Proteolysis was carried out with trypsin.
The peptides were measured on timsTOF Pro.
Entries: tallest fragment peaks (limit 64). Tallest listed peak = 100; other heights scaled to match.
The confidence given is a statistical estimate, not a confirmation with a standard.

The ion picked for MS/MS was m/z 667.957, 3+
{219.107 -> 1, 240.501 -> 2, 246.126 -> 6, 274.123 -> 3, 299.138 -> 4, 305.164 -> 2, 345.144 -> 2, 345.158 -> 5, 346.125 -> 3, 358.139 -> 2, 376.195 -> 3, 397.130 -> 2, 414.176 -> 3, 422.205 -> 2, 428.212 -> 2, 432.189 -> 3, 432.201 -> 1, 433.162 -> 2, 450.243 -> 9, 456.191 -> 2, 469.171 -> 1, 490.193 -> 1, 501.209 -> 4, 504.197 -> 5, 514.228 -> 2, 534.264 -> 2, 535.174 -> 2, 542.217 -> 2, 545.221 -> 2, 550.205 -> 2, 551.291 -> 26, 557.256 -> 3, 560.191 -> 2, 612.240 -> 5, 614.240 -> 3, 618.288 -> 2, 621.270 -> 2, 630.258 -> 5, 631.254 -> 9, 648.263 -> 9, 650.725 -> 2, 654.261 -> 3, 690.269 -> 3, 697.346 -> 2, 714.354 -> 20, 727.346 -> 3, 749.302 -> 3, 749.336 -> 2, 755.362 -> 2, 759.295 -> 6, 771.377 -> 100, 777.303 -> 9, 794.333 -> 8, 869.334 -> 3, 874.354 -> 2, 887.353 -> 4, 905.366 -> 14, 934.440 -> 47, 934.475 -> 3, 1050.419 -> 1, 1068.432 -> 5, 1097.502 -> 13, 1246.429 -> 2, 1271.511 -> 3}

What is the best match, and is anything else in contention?
C[Carbamidomethyl]IASSEEQYYGYTGAFR (secure, 99%)

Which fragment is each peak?
a2 246.13, b2 274.12, y2-NH3 305.16, b3 345.16, internal SEE 346.13, y3-NH3 376.20, b4-H2O 414.18, b4 432.19, y4 450.24, b5-H2O 501.21, y5-NH3 534.26, y5 551.29, b6-H2O 630.26, b6 648.26, y6 714.35, b7-H2O 759.30, y7 771.38, b7 777.30, b8-H2O 887.35, b8 905.37, y8 934.44, b9-H2O 1050.42, b9 1068.43, y9 1097.50

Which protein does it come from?
Serotransferrin (Q9PT13, Oncorhynchus mykiss), residues 513 to 529.